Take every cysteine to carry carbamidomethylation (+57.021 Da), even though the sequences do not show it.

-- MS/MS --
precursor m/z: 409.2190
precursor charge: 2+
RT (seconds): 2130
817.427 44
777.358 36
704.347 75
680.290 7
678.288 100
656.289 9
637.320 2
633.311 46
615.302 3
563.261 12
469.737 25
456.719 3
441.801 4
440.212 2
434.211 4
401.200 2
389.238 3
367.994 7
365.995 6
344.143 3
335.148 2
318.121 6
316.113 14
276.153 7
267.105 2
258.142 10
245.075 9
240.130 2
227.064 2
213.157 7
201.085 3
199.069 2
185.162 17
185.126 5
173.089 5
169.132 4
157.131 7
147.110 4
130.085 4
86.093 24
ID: LAEDIEK (confidence 95%)
Error: +0.7 ppm
Bonds covered: 5 of 6
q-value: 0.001
Stretches of unproven order: E3-D4
Peak annotations: y1 at 147.11 | y2 at 276.15 | y3 at 389.24 | y5 at 633.31 | y6 at 704.35 | b2 at 185.13 | y1-NH3 at 130.09 | y2-H2O at 258.14 | y5-H2O at 615.30 | a2 at 157.13 | precursor at 817.43 | internal AED at 316.11 | L/I immonium at 86.09

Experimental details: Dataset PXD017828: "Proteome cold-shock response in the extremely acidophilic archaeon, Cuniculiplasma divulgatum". The material is from Cuniculiplasma divulgatum. Experimental condition: strain: S5 (JCM 30642T); material: cells; medium: modified DSMZ medium 88. Digestion of the proteins employed trypsin.